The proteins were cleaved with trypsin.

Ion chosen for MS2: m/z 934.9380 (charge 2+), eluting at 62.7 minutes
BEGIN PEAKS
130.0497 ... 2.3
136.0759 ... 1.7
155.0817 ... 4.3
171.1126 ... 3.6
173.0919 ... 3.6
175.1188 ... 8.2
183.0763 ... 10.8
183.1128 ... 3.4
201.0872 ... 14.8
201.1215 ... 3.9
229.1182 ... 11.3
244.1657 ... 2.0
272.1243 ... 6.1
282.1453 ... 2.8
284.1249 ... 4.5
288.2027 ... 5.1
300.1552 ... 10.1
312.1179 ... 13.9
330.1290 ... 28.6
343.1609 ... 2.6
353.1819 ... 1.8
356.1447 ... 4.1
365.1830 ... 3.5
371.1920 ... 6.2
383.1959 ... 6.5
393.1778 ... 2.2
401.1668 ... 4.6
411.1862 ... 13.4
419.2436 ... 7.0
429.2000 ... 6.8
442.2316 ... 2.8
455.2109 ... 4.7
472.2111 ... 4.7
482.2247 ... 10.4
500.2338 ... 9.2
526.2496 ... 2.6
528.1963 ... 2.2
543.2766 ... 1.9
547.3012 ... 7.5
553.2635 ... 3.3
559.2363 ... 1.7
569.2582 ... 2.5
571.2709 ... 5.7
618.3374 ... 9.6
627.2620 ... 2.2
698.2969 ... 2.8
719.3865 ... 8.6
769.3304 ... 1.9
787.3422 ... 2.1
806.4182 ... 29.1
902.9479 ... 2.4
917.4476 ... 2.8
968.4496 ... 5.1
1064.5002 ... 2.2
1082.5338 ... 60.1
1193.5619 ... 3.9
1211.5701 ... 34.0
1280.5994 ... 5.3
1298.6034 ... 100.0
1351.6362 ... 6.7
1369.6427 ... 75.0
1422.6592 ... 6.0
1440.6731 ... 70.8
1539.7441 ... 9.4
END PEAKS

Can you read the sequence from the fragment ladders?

Precursor at m/z 934.9380 and 2+, hence neutral mass 1867.861 Da.

Here is the y series, read from the C-terminus and starting from water plus a proton (19.018):
y1 175.1188: +156.1010 = R
y2 288.2027: +113.0839 = L/I
y3 419.2436: +131.0409 = M
y4 547.3012: +128.0576 = Q
y5 618.3374: +71.0362 = A
y6 719.3865: +101.0491 = T
y7 806.4182: +87.0317 = S
y9 1082.5338: +276.1156 = tentatively E + F, order unknown
y10 1211.5701: +129.0363 = E
y11 1298.6034: +87.0333 = S
y12 1369.6427: +71.0393 = A
y13 1440.6731: +71.0304 = A
y14 1539.7441: +99.0710 = V
Beyond the last y ion, up to the whole peptide (MH+): 329.12 = a gap of unknown composition

Starting from a proton (1.007), the b series reads from the N-terminus:
b2 201.0872: +200.0799 = tentatively A + E, order unknown
b3 330.1290: +129.0418 = E
b4 429.2000: +99.0710 = V
b5 500.2338: +71.0338 = A
b6 571.2709: +71.0371 = A
b8 787.3422: +216.0713 = tentatively D + T, or E + S, order unknown

That gives <gap 200.0799>EVAASE<gap 276.1156>STAQMLR; these steps do not settle the rest. Leu and Ile weigh the same, so both are written L.

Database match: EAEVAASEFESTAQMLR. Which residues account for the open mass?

200.0799: EA, 200.080 by calculation
276.1156: FE, 276.111 by calculation
The whole peptide comes to 1867.862 Da, against 1867.861 measured.

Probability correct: 0.99
Ion assignments: 171.1126 [int. VA]; 173.0919 [a2]; 175.1188 [y1]; 183.0763 [b2-H2O]; 201.0872 [b2]; 201.1215 [int. EV-CO]; 229.1182 [int. EV]; 282.1453 [int. AEV-H2O]; 288.2027 [y2]; 300.1552 [int. AEV]; 312.1179 [b3-H2O]; 330.1290 [b3]; 371.1920 [int. AEVA]; 411.1862 [b4-H2O]; 419.2436 [y3]; 429.2000 [b4]; 482.2247 [b5-H2O]; 500.2338 [b5]; 543.2766 [a6]; 547.3012 [y4]; 553.2635 [b6-H2O]; 571.2709 [b6]; 618.3374 [y5]; 719.3865 [y6]; 769.3304 [b8-H2O]; 787.3422 [b8]; 806.4182 [y7]; 917.4476 [y8-H2O]; 1082.5338 [y9]; 1193.5619 [y10-H2O]; 1211.5701 [y10]; 1280.5994 [y11-H2O]; 1298.6034 [y11]; 1351.6362 [y12-H2O]; 1369.6427 [y12]; 1422.6592 [y13-H2O]; 1440.6731 [y13]; 1539.7441 [y14]